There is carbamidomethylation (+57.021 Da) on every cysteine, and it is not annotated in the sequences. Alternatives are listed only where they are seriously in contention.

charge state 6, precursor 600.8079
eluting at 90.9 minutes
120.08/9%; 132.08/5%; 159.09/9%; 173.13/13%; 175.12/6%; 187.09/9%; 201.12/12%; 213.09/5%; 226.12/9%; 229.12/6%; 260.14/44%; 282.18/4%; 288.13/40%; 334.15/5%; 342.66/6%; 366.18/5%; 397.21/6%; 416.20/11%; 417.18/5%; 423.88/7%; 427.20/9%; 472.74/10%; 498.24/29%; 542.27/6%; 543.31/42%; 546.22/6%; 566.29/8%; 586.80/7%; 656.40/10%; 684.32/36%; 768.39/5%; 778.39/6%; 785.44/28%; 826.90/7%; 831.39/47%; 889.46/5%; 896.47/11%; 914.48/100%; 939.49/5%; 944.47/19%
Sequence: VTVEHPDKLEEKFPQVAATGD[Dehydrated]GPDIIFWAHDR, 0.15; or VTVEHPDKLEEKFPQVAAT[Dehydrated]GDGPDIIFWAHDR, 0.10; or VTVEHPDKLEEKFPQVAATGDGPD[Dehydrated]IIFWAHDR, 0.10
Positional isomers that this scan does not fully resolve.
Neutral mass: 3598.804 Da
Marked peaks for the first candidate: 120.08 = imm. F, 159.09 = imm. W, 173.13 = a2, 175.12 = y1, 201.12 = b2, 213.09 = internal-PD, 226.12 = internal-PQ, 229.12 = internal-VE, 282.18 = b3-H2O, 334.15 = y5-NH3²⁺, 342.66 = y5²⁺, 366.18 = internal-VEH, 416.20 = y6²⁺, 423.88 = y10³⁺, 427.20 = y3, 472.74 = y7²⁺, 498.24 = y4, 566.29 = b5, 586.80 = y9²⁺, 684.32 = y5, 768.39 = b13-NH3²⁺, 826.90 = y15²⁺, 831.39 = y6, 889.46 = b15²⁺, 944.47 = y7

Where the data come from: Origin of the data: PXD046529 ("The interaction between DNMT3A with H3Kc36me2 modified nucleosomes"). Sample origin: Homo sapiens. The sample: material: recombinant DNMT3A1 (1-427) in complex with H3Kc36me2 nucleosomes; treatment: EDC/sulfo-NHS cross-linking; extract: gel bands above DNMT3A1 1-427, tryptic digest. Digestion of the proteins employed trypsin. Source instrument: Orbitrap Fusion Lumos.